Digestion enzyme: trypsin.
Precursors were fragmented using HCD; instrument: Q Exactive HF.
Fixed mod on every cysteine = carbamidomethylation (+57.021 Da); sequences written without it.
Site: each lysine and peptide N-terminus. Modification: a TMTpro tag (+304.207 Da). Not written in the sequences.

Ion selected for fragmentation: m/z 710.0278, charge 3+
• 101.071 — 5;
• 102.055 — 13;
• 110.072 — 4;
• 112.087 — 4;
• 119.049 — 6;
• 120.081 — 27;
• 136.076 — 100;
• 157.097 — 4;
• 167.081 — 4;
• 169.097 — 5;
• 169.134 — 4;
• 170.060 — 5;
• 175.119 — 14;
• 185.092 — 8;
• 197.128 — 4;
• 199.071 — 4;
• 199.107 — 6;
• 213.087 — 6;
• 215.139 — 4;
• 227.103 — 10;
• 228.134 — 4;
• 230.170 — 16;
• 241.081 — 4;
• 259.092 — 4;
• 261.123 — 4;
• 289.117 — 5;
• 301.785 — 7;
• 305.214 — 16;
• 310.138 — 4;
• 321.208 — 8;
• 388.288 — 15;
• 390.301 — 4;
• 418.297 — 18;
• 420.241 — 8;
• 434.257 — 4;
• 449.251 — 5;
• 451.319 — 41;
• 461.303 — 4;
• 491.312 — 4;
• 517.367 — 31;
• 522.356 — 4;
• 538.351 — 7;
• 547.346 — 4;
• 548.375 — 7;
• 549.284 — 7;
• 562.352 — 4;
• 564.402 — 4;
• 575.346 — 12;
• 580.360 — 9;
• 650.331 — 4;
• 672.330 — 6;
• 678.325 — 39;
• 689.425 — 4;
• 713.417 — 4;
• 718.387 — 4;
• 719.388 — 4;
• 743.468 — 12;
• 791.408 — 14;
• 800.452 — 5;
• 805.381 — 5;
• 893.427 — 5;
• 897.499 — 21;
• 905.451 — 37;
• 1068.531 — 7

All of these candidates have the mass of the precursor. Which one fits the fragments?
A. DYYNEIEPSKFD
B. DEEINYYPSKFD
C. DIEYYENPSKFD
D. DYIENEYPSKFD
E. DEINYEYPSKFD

B, that is, DEEINYYPSKFD. The b and y ion matches total 5 for A, 9 for B, 5 for C, 6 for D and 7 for E.

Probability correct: 0.99
Ions assigned: Imm-E (102.055) | Imm-F (120.081) | Imm-Y (136.076) | int PS-CO (157.097) | int PS-H2O (167.081) | int PS (185.092) | int IN (228.134) | int EE-H2O (241.081) | int EE (259.092) | int YP (261.123) | whole tag (305.214) | b1 (420.241) | y5 2+ (449.251) | b2 (549.284) | a3 (650.331) | b3 (678.325) | y3 (713.417) | b4 (791.408) | y4 (800.452) | y5 (897.499) | b5 (905.451)